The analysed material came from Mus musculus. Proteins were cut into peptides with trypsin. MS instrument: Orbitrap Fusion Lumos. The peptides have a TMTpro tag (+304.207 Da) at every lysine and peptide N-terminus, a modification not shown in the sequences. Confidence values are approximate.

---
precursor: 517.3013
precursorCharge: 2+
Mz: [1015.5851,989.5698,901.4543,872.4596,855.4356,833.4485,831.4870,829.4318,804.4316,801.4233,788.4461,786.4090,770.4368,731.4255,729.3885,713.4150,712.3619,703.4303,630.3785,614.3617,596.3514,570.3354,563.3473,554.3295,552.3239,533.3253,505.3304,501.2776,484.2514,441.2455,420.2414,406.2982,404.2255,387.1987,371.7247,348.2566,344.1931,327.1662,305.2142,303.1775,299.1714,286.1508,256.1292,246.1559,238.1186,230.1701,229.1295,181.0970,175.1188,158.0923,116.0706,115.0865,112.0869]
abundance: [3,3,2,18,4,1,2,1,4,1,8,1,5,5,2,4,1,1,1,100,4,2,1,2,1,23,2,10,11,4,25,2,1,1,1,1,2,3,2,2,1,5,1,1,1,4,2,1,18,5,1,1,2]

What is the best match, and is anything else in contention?
1. DLPTGAR	0.99

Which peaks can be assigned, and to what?
175.1188 → y1
246.1559 → y2
303.1775 → y3
404.2255 → y4
501.2776 → y5
614.3617 → y6
420.2414 → b1
533.3253 → b2
630.3785 → b3
731.4255 → b4
788.4461 → b5
158.0923 → y1-NH3
229.1295 → y2-NH3
286.1508 → y3-NH3
387.1987 → y4-NH3
484.2514 → y5-NH3
596.3514 → y6-H2O
299.1714 → y6-NH3^2
713.4150 → b4-H2O
770.4368 → b5-H2O
505.3304 → a2
703.4303 → a4
238.1186 → internal-PTG-H2O
256.1292 → internal-PTG
327.1662 → internal-PTGA
112.0869 → immonium R-NH3
305.2142 → tag ion

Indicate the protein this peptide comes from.
Myosin-binding protein C, fast-type (Mybpc2, Q5XKE0), residues 795 to 801 (not unique: other genes encoding it, 1).